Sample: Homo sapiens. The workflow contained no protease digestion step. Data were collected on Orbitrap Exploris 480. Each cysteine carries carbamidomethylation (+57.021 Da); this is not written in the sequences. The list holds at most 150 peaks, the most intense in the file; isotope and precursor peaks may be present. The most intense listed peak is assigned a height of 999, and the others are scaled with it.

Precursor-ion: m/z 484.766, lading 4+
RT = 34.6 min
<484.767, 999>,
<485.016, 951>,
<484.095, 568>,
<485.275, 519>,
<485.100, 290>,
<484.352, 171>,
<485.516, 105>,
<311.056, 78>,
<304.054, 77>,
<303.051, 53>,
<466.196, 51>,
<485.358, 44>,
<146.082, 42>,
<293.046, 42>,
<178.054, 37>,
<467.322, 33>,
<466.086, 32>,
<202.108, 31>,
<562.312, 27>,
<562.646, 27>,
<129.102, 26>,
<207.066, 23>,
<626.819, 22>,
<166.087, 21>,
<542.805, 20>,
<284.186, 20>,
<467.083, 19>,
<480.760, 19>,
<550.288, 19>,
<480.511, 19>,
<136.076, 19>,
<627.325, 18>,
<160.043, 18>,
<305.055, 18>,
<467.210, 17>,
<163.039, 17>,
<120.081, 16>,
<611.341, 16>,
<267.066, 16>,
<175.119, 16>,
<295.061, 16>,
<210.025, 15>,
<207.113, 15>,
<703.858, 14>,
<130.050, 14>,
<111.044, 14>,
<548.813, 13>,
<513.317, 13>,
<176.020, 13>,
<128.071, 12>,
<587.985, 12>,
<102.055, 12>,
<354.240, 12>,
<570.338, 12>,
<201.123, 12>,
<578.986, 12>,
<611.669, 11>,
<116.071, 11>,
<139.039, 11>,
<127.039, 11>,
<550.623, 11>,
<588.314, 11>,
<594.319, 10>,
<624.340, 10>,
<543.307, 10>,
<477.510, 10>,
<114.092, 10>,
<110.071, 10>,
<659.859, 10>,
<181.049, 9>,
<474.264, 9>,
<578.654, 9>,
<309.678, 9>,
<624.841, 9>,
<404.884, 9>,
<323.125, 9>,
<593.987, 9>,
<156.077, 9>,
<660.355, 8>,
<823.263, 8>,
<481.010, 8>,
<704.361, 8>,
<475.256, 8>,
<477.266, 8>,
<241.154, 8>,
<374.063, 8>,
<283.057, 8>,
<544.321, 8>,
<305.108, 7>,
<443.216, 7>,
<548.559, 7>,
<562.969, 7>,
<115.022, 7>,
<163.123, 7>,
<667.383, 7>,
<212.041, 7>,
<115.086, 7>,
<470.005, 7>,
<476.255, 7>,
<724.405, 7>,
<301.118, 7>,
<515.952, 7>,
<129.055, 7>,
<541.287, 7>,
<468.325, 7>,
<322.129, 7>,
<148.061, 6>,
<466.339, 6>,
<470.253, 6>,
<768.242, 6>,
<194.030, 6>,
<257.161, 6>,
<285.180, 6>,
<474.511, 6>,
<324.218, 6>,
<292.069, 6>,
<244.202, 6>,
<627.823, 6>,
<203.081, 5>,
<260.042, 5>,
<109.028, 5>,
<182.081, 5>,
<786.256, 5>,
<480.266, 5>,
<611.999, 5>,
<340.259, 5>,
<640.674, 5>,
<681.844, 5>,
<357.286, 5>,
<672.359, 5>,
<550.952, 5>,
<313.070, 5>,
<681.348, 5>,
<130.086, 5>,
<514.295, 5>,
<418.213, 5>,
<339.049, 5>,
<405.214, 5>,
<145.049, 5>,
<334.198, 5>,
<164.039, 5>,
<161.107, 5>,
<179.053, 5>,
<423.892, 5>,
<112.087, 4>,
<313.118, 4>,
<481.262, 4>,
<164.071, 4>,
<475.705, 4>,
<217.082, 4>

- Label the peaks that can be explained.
  175.119 [y1+]; 513.317 [y4+]; 257.161 [y4++]; 570.338 [y5+]; 667.383 [y6+]; 334.198 [y6++]; 724.405 [y7+]; 514.295 [y9++]; 542.805 [y10++]; 624.340 [y11++]; 659.859 [y12++]; 515.952 [y14+++]; 309.678 [b5++]; 404.884 [b10+++]; 423.892 [b11+++]; 475.256 [b13+++]; 550.288 [b15+++]; 587.985 [b16+++]; 672.359 [b6-NH3+]; 418.213 [b7-NH3++]; 626.819 [b11-NH3++]; 703.858 [b13-NH3++]; 207.113 [a2+]; 480.266 [precursor-H2O++++]; 480.511 [precursor-NH3++++]; 484.767 [precursor++++]; 112.087 [imm R-NH3]; 120.081 [imm F]; 136.076 [imm Y]; 480.760 [precursor-NH3++++ M+1]; 481.010 [precursor-NH3++++ M+2]; 481.262 [precursor-NH3++++ M+3]; 485.016 [precursor++++ M+1]; 543.307 [y10++ M+1]; 550.623 [b15+++ M+1]; 550.952 [b15+++ M+2]; 588.314 [b16+++ M+1]; 624.841 [y11++ M+1]; 627.325 [b11-NH3++ M+1]; 627.823 [b11-NH3++ M+2]; 660.355 [y12++ M+1]; 704.361 [b13-NH3++ M+1]

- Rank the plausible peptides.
  SFRARAYGFRGPGPQLR - 99%

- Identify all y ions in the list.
  y1, y4, y5, y6, y7, y9, y10, y11, y12 and y14.

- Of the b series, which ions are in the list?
  b5, b10, b11, b13, b15 and b16.

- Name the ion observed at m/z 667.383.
  Peak at m/z 667.383, assigned y6+: the last 6 residues (PGPQLR), charge 1+.

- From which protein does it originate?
  Chromogranin-A (CHGA, P10645), residues 375 to 391.